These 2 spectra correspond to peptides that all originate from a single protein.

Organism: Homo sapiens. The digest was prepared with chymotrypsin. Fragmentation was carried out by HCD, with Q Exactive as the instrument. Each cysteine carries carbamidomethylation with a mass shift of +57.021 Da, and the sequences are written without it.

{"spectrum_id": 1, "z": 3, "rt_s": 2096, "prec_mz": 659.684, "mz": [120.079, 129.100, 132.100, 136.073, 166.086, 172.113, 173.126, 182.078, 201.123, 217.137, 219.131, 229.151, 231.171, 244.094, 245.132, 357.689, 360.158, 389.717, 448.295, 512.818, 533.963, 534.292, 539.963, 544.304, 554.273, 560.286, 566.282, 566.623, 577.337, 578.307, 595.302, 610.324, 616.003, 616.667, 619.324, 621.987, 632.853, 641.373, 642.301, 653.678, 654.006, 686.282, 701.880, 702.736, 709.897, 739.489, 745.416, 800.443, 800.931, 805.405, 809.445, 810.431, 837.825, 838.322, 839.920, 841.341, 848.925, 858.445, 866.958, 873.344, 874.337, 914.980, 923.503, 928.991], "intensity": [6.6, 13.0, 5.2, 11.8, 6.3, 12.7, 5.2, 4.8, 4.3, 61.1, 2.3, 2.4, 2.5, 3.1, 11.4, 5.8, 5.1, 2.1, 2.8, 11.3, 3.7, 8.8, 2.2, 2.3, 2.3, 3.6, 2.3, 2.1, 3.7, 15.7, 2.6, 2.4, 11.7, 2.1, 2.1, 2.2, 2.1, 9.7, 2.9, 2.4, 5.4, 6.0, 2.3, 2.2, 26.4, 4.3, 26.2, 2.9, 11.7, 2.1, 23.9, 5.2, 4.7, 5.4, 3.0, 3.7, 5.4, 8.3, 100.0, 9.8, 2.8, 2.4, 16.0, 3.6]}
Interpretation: MIDQAHQEERPIRQIL, confident, 99%
Labelled peaks:
ion	m/z
y1	132.100
y6	739.489
y7++	448.295
y8++	512.818
y9++	577.337
y10++	641.373
y11++	709.897
y12++	745.416
y13++	809.445
y13+++	539.963
y14++	866.958
y14+++	578.307
y15++	923.503
y15+++	616.003
b2	245.132
b3	360.158
y10-NH3++	632.853
y13-H2O++	800.443
y13-NH3++	800.931
y14-NH3++	858.445
y15-NH3++	914.980
a2	217.137
precursor-H2O+++	653.678
precursor-NH3+++	654.006
internal DQ	244.094

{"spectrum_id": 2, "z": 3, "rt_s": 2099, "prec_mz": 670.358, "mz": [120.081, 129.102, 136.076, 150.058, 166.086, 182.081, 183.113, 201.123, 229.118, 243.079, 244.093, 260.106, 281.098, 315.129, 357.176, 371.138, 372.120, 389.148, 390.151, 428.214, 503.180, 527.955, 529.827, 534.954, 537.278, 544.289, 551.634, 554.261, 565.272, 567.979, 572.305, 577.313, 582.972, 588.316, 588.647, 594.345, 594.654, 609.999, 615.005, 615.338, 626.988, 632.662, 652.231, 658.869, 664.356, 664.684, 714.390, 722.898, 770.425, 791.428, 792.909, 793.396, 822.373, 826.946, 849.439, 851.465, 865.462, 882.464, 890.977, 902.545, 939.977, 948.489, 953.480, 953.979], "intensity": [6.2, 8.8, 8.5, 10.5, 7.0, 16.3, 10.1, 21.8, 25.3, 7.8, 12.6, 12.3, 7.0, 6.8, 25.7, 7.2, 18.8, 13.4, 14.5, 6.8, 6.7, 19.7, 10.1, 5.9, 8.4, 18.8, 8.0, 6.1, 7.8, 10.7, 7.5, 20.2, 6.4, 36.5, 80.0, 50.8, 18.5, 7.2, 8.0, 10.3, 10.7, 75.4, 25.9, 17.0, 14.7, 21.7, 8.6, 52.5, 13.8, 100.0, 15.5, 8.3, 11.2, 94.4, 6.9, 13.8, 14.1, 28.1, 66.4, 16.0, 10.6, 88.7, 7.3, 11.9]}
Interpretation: IDQAHQEERPIRQILY, confident, 99%
Labelled peaks:
ion	m/z
y1	182.081
y7	902.545
y8++	529.827
y9++	594.345
y10++	658.869
y11++	722.898
y12++	791.428
y13++	826.946
y13+++	551.634
y14++	890.977
y15++	948.489
y15+++	632.662
b2	229.118
b3	357.176
b4	428.214
b5	565.272
b7	822.373
b9++	554.261
y11-NH3++	714.390
y14-NH3++	882.464
y15-NH3++	939.977
b14-NH3++	849.439
a2	201.123
a5	537.278
precursor-H2O+++	664.356
precursor-NH3+++	664.684
internal DQ	244.093
internal DQA	315.129
Y immonium	136.076

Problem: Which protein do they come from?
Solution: Eukaryotic translation initiation factor 3 subunit K (EIF3K, Q9UBQ5).

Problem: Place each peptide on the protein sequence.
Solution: MIDQAHQEERPIRQIL (88-103), IDQAHQEERPIRQILY (89-104).

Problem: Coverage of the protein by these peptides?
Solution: Residue count: 17 covered of 218 total (8%).